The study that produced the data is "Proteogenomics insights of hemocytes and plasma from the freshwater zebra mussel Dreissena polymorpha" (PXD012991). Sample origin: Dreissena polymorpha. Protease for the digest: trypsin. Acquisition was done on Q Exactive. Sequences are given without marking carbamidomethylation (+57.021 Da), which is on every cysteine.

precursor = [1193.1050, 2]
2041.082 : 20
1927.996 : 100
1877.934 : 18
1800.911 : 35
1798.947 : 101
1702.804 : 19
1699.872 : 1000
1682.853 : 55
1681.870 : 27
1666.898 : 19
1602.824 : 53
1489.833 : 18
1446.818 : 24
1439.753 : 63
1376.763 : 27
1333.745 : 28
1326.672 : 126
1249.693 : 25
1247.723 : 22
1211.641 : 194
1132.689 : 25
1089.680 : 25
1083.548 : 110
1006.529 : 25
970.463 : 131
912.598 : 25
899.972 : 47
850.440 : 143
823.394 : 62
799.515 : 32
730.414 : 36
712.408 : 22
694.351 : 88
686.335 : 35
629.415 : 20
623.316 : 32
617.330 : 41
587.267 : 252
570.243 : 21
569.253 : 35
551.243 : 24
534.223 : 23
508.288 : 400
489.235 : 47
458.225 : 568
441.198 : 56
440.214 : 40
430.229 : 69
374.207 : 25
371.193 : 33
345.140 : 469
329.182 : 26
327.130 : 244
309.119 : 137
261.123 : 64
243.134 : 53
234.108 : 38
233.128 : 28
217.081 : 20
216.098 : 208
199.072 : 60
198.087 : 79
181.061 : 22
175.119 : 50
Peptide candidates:
- [Acetyl]-SSQIEVPYIDKLFEADGYLR 99%
PTMs: acetylation on the N-terminus; Precursor error: +2.3 ppm; Bond coverage: 16 of 19
Assigned peaks:
175.119 y1
198.087 SQ-H2O internal
199.072 b2-H2O
216.098 SQ internal
217.081 b2
233.128 PY-CO internal
243.134 IE internal
261.123 PY internal
327.130 b3-H2O
329.182 SQI internal
345.140 b3
371.193 QIE internal
374.207 PYI internal
430.229 a4
440.214 b4-H2O
441.198 b4-NH3
458.225 b4
489.235 EVPY internal
508.288 y4
569.253 b5-H2O
570.243 b5-NH3
587.267 b5
617.330 PYIDK internal
623.316 y5
686.335 b6
694.351 y6
730.414 PYIDKL internal
823.394 y7
850.440 y14^2
899.972 y15^2
970.463 y8
1083.548 y9
1211.641 y10
1326.672 y11
1439.753 y12
1602.824 y13
1681.870 y14-H2O
1682.853 y14-NH3
1699.872 y14
1798.947 y15
1877.934 b16
1927.996 y16
2041.082 y17